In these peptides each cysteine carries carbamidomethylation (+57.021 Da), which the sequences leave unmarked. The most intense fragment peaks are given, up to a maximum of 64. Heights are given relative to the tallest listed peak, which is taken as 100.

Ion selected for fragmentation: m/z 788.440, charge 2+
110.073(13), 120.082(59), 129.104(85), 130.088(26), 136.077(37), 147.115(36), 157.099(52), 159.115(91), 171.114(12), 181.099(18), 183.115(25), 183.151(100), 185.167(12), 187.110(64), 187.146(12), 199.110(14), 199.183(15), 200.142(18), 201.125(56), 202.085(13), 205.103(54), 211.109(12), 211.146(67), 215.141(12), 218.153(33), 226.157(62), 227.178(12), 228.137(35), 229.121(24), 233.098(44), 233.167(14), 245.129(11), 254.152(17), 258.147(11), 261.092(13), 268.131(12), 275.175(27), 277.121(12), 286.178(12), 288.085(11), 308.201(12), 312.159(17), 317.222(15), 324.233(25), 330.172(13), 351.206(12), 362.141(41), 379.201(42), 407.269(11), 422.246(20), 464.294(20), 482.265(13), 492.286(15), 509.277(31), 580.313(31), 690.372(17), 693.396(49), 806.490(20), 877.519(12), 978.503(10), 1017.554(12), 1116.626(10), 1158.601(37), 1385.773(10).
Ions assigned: none
Matches: no peptide assigned
Observed mass: 1574.865 Da

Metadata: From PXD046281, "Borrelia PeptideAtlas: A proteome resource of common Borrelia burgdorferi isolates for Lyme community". Material from Borreliella burgdorferi was analysed.